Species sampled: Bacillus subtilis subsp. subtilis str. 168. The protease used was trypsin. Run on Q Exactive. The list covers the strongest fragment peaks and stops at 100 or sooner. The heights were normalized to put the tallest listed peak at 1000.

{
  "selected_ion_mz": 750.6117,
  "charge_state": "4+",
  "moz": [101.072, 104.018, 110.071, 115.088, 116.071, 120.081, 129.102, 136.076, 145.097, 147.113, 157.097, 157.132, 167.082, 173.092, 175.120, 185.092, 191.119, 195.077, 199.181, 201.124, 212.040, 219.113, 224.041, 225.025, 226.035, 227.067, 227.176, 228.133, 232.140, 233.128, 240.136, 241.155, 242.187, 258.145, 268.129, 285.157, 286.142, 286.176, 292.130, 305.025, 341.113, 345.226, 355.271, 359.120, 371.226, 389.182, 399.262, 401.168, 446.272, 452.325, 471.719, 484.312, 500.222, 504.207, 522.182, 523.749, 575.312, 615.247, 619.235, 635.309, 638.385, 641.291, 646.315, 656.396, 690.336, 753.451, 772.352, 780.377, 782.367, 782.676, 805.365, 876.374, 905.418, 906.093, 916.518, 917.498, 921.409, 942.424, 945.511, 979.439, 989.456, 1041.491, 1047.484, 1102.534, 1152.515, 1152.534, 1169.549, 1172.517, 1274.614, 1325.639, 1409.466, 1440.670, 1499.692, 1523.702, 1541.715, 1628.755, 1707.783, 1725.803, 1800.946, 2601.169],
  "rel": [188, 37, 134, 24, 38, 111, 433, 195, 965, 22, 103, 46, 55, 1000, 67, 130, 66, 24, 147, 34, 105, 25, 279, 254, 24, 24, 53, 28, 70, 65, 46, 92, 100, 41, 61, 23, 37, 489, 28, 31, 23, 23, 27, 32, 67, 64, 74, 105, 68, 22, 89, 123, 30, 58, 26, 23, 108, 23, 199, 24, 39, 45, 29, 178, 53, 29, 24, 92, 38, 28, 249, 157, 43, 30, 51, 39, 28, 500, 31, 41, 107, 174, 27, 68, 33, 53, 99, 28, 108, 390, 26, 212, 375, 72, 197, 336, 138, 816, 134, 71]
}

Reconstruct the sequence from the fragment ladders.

Precursor at m/z 750.6117 and 4+, hence neutral mass 2998.418 Da.

We read the y series from the C-terminus, starting from water plus a proton (19.018):
y1 175.120: +156.102 = R
y2 232.140: +57.020 = G
y3 345.226: +113.086 = L/I
y4 446.272: +101.046 = T
y5 575.312: +129.040 = E
y6 690.336: +115.024 = D
y7 805.365: +115.029 = D
y8 942.424: +137.059 = H
y9 1041.491: +99.067 = V
y10 1169.549: +128.058 = Q
y 1325.639: +156.090 = a gap, perhaps R, or G + V
y 1440.670: +115.031 = perhaps D
y 1541.715: +101.045 = T
y 1628.755: +87.040 = S
y 1725.803: +97.048 = P
y 2601.169: +875.366 = residues not identified by this step
The whole peptide (MH+) lies 398.26 above the last y ion, matching residues not identified by this step

b series, N-terminal end first, starting from the mass of a proton (1.007):
b2 173.092: +172.085 = a gap, perhaps A + T
b3 286.176: +113.084 = L/I
b4 399.262: +113.086 = L/I
b6 656.396: +257.134 = a gap, perhaps A + W, or E + K, or R + T
b7 753.451: +97.055 = P
b8 916.518: +163.067 = Y
b 1274.614: +358.096 = residues not identified by this step

That gives {172.085}LL{257.134}PY{358.096}PST{115.031}{156.090}QVHDDETLGR; these steps do not settle the rest. Read L as L or I.

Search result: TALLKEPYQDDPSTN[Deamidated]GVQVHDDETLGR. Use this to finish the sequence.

172.085: TA, 172.085 by calculation
257.134: KE, 257.138 by calculation
358.096: QDD, 358.112 by calculation
115.031: N[Deamidated], 115.027 by calculation
156.090: GV, 156.090 by calculation
Calculated mass 2998.416 Da; observed 2998.418 Da.

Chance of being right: 98%
Marked peaks: 101.072 = imm(Q), 110.071 = imm(H), 129.102 = internal GV-CO, 136.076 = imm(Y), 145.097 = a2, 157.097 = internal GV, 167.082 = internal PS-H2O, 173.092 = b2, 175.120 = y1, 185.092 = internal PS, 199.181 = internal LL-CO, 227.176 = internal LL, 228.133 = internal VQ, 232.140 = y2, 240.136 = internal KE-H2O, 242.187 = internal LK, 258.145 = internal KE, 268.129 = internal PST-H2O, 285.157 = internal GVQ, 286.142 = internal PST, 286.176 = b3, 292.130 = internal YQ, 345.226 = y3, 355.271 = internal LLK, 359.120 = internal QDD, 371.226 = internal LKE, 389.182 = internal PYQ, 399.262 = b4, 401.168 = internal DPST, 446.272 = y4, 471.719 = y8^2+, 484.312 = internal LLKE, 504.207 = internal PYQD, 522.182 = internal YQDD, 575.312 = y5, 619.235 = internal PYQDD, 638.385 = b6-H2O, 656.396 = b6, 690.336 = y6, 753.451 = b7, 780.377 = b14^2+, 805.365 = y7, 905.418 = y24^3+, 916.518 = b8, 942.424 = y8, 1041.491 = y9, 1152.534 = y10-NH3, 1169.549 = y10, 1172.517 = y21^2+, 1274.614 = b11, 1325.639 = y12, 1440.670 = y13, 1523.702 = y14-H2O, 1541.715 = y14, 1628.755 = y15, 1707.783 = y16-H2O, 1725.803 = y16, 2601.169 = y23